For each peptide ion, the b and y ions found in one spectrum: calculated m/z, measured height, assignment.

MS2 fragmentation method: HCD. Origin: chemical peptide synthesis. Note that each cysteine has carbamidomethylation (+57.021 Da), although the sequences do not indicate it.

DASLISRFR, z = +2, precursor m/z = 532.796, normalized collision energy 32
(175.119, 105) y1+
(187.071, 108) b2+
(274.103, 138) b3+
(283.164, 10) y4++
(322.187, 41) y2+
(339.706, 31) y5++
(387.187, 48) b4+
(396.248, 34) y6++
(439.764, 99) y7++
(475.283, 999) y8++
(500.271, 8) b5+
(565.320, 63) y4+
(678.405, 56) y5+
(743.405, 49) b7+
(791.489, 27) y6+
(878.521, 25) y7+
(890.473, 38) b8+

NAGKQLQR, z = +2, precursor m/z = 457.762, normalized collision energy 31
(175.119, 235) y1+
(186.087, 330) b2+
(243.109, 96) b3+
(303.178, 154) y2+
(336.711, 161) y5++
(365.222, 548) y6++
(371.204, 20) b4+
(400.741, 618) y7++
(416.262, 339) y3+
(544.320, 960) y4+
(672.415, 202) y5+
(729.437, 999) y6+
(800.474, 118) y7+

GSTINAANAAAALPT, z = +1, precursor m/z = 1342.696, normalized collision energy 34
(217.118, 588) y2+
(246.108, 165) b3+
(330.202, 120) y3+
(359.193, 202) b4+
(473.235, 145) b5+
(544.273, 999) b6+
(615.310, 830) b7+
(728.394, 166) y8+
(729.353, 256) b8+
(799.431, 140) y9+
(800.390, 921) b9+
(870.468, 105) y10+
(871.427, 529) b10+
(942.464, 415) b11+
(984.511, 78) y11+
(1013.501, 293) b12+
(1126.585, 54) b13+

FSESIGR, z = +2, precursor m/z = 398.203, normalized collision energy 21
(175.119, 67) y1+
(232.140, 121) y2+
(235.108, 403) b2+
(345.224, 94) y3+
(364.150, 33) b3+
(432.257, 431) y4+
(451.182, 24) b4+
(561.299, 999) y5+
(648.331, 872) y6+

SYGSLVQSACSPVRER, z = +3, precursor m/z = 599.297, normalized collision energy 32
(175.119, 67) y1+
(251.103, 102) b2+
(304.162, 8) y2+
(308.124, 45) b3+
(395.156, 14) b4+
(452.227, 10) y7++
(487.745, 21) y8++
(508.240, 8) b5+
(531.261, 100) y9++
(595.291, 227) y10++
(607.309, 5) b6+
(644.825, 305) y11++
(656.384, 11) y5+
(701.367, 161) y12++
(735.367, 3) b7+
(744.883, 148) y13++
(773.394, 999) y14++
(854.925, 19) y15++
(1061.516, 8) y9+
(1189.574, 5) y10+

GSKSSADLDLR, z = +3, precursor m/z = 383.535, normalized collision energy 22
(144.605, 2) y2++
(145.061, 56) b2+
(175.119, 73) y1+
(202.119, 18) y3++
(224.114, 2) b5++
(258.661, 164) y4++
(259.632, 34) b6++
(273.156, 19) b3+
(288.203, 716) y2+
(316.174, 45) y5++
(317.146, 114) b7++
(351.693, 11) y6++
(360.188, 37) b4+
(373.688, 19) b8++
(395.209, 1) y7++
(403.230, 999) y3+
(431.201, 11) b9++
(438.725, 2) y8++
(447.220, 89) b5+
(502.772, 72) y9++
(516.314, 320) y4+
(518.257, 145) b6+
(546.288, 19) y10++
(631.341, 257) y5+
(633.284, 544) b7+
(702.378, 9) y6+
(746.368, 10) b8+
(789.410, 2) y7+
(861.395, 5) b9+
(876.442, 6) y8+

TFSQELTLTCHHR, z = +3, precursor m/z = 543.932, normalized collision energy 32
(175.119, 173) y1+
(225.122, 24) y3++
(249.123, 280) b2+
(305.137, 17) y4++
(312.178, 216) y2+
(336.155, 34) b3+
(355.661, 57) y5++
(412.203, 61) y6++
(449.237, 140) y3+
(462.727, 165) y7++
(519.269, 175) y8++
(583.790, 229) y9++
(593.257, 12) b5+
(609.267, 196) y4+
(647.820, 90) y10++
(691.336, 999) y11++
(710.315, 410) y5+
(764.870, 81) y12++
(823.399, 303) y6+
(924.447, 438) y7+
(1037.531, 175) y8+
(1166.573, 191) y9+